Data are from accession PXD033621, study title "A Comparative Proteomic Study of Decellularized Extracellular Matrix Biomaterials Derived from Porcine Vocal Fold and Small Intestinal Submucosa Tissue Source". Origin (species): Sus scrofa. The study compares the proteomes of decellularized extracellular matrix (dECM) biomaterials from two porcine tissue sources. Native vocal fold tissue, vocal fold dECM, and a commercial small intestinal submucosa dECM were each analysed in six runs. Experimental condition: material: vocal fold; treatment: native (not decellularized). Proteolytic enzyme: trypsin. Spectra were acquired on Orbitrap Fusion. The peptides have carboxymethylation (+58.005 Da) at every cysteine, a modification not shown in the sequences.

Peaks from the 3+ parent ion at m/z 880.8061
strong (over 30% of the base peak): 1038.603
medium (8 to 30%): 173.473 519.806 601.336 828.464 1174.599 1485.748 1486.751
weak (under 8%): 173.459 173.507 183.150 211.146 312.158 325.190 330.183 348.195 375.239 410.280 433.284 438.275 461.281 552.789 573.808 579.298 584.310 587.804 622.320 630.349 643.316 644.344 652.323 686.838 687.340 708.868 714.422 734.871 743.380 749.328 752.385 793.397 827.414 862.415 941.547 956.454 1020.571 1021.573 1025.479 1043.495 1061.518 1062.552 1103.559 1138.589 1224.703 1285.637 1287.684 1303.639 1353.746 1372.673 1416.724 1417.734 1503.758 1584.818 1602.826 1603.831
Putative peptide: LSFLYLDHNALESVPLNLPESLR [secure, 99%]
Modifications: none | Calculated monoisotopic mass: 2639.3959 Da | Bond coverage: 13 of 22 | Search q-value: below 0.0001 | Source protein: Mimecan (OGN, A0A8D0X3E2) | Organism: Sus scrofa
Matched peaks: PL-CO internal (183.150), PL internal (211.146), PLN internal (325.190), b3-H2O (330.183), b3 (348.195), y3 (375.239), a4 (433.284), PLNL internal (438.275), b4 (461.281), y9++ (519.806), y5-NH3 (584.310), b10++ (587.804), y5 (601.336), b11++ (644.344), b12++ (708.868), y6 (714.422), b13-H2O++ (743.380), b13++ (752.385), b14-NH3++ (793.397), y7 (828.464), y8 (941.547), y9-NH3 (1021.573), y9 (1038.603), b9 (1103.559), b10 (1174.599), y11 (1224.703), b11 (1287.684), y12 (1353.746), b12 (1416.724), b12 13C (1417.734), b13-H2O (1485.748), b13-H2O 13C (1486.751), b13 (1503.758), b14-H2O (1584.818), b14 (1602.826), b14 13C (1603.831)